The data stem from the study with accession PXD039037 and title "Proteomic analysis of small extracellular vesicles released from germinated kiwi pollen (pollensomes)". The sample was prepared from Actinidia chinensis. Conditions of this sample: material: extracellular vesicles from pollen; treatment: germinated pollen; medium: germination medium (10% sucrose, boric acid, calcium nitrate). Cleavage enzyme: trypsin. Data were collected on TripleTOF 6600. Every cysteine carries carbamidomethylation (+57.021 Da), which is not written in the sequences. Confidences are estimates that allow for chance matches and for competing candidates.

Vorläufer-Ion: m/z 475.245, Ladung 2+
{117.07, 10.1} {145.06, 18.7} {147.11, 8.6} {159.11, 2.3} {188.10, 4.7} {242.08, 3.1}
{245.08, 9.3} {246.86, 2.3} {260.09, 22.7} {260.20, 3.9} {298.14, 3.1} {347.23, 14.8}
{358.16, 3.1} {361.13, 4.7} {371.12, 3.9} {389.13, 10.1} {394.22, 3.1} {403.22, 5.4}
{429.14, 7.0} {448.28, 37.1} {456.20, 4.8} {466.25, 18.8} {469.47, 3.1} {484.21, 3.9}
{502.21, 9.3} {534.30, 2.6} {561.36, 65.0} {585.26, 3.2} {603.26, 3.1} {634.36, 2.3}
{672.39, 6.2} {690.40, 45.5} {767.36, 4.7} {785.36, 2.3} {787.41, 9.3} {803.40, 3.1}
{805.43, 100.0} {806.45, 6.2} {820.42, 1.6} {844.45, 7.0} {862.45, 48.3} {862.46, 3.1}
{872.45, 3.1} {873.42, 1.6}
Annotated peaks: y1 +K = 147.11; y2 +L = 260.20; y3 +S = 347.23; y4 +T = 448.28; y5 +L = 561.36; y6 +E = 690.40; y7 +D = 805.43; y7++ = 403.22; y8 +G = 862.45; b2 +SG = 145.06; b3 +D = 260.09; b4 +E = 389.13; b5 +L = 502.21; b6 +T = 603.26; y6-H2O = 672.39; y7-H2O = 787.41; y8-H2O = 844.45; b3-H2O = 242.08; b4-H2O = 371.12; b5-H2O = 484.21; b6-H2O = 585.26; b8-H2O = 785.36; a2 = 117.07; precursor-H2O++ = 466.25; internal DE = 245.08
Best candidate: SGDELTSLK (fair)
Observed mass: 948.475 Da